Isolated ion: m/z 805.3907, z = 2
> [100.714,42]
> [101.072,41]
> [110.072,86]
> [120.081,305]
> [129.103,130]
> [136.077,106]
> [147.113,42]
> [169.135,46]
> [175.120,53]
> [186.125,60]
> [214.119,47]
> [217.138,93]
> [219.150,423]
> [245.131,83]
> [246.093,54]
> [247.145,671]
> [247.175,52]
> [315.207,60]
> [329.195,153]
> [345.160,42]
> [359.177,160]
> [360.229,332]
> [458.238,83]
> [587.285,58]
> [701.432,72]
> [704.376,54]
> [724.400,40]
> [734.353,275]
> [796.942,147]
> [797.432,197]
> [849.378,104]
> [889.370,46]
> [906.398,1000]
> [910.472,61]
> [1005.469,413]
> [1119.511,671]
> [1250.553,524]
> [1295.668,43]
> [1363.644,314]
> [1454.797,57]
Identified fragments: 175.120: y1 +R; 329.195: y3 +GP; 458.238: y4 +E; 587.285: y5 +E; 734.353: y6 +F; 849.378: y7 +D; 906.398: y8 +G; 1005.469: y9 +V; 1119.511: y10 +N; 1250.553: y11 +M; 1363.644: y12 +L; 247.145: b2 +FV; 360.229: b3 +L; 889.370: y8-NH3; 219.150: a2; 186.125: internal-NV-CO; 214.119: internal-NV; 217.138: internal-LM-CO; 245.131: internal-LM; 246.093: internal-MN; 345.160: internal-MNV; 359.177: internal-LMN; 120.081: imm(F)
Candidate: FVLMNVGDFEEGPR
Confidence: very strong
Mods: none
Formula: C72H108N18O22S
Matched intensity: 82%
Protein match: Valine--tRNA ligase (valS, A0A8S0XA20)
Organism: Acididesulfobacillus acetoxydans
Probably co-isolated: RPELVEADIIVSGGR, 2+, precursor 805.95. Ions: 701.432: y7; 724.400: b6; 910.472: b8; 1454.797: y14

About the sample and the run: Organism(s): Acididesulfobacillus acetoxydans. Sample conditions: strain: DSM 29876; material: cells; medium: anoxic basal medium with glycerol and yeast extract; time: mid-exponential phase; treatment: nitrate as electron acceptor (20 mM nitrate). Digestion was done with trypsin. Measured on Orbitrap Exploris 480 (HCD).